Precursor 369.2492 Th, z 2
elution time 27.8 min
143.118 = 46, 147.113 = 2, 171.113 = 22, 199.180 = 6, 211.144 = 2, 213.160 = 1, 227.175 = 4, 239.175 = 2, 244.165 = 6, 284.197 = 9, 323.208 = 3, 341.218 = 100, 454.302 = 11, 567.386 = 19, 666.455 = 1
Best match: AVLIPPK
Reliability: 99%
Modified residues: none
Calculated mass: 736.4847 Da
Explained intensity: 99%
Backbone bonds with an ion: 6 of 6
Peak assignments:
143.118	a2
147.113	y1
171.113	b2
199.180	int LI-CO
211.144	int IP
213.160	int VL
227.175	int LI
244.165	y2
284.197	b3
323.208	y3-H2O
341.218	y3
454.302	y4
567.386	y5
666.455	y6

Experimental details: Sample details: run type: standard. Fragmentation type: HCD. Source: synthetic peptides.